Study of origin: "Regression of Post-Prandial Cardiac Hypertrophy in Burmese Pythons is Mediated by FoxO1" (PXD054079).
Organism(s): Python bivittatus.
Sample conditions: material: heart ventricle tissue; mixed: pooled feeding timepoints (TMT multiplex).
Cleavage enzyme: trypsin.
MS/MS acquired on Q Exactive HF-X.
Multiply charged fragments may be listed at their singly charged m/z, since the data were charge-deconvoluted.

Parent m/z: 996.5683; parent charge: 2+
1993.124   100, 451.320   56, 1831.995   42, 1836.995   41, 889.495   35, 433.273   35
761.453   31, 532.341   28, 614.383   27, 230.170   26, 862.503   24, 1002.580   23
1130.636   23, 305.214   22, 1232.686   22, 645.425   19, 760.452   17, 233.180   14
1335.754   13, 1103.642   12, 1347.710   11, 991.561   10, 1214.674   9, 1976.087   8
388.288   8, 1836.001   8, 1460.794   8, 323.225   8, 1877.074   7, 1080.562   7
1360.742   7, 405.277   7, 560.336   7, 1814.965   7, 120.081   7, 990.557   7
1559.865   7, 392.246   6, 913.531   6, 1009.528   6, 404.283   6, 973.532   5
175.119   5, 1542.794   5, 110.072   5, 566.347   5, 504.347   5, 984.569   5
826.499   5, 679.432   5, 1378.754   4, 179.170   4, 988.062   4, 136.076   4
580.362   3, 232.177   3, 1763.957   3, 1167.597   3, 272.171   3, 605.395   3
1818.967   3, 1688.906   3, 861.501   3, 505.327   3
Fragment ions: 120.081: imm(F), 136.076: imm(Y), 305.214: whole tag, 405.277: a1, 433.273: b1, 451.320: y1, 504.347: a2, 532.341: b2, 614.383: y2, 645.425: b3, 760.452: b4, 761.453: y3, 861.501: a5, 862.503: y4, 889.495: b5, 973.532: y5-NH3, 984.569: b6-H2O, 988.062: precursor-NH3++, 990.557: y5, 1002.580: b6, 1103.642: y6, 1130.636: b7, 1232.686: y7, 1347.710: y8, 1360.742: b9-H2O, 1378.754: b9, 1460.794: y9, 1559.865: y10
Match: (tmtpro)-QVIDEIQTFYK(tmtpro)
Match confidence: 99%
Chemical formula: C80[13C]14H148N16[15N]4O26
Theoretical neutral mass: 1991.1225 Da
Bond coverage: 10 of 10
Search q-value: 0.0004
Neutral mass: 1991.122 Da
Residues whose order the peaks leave open: none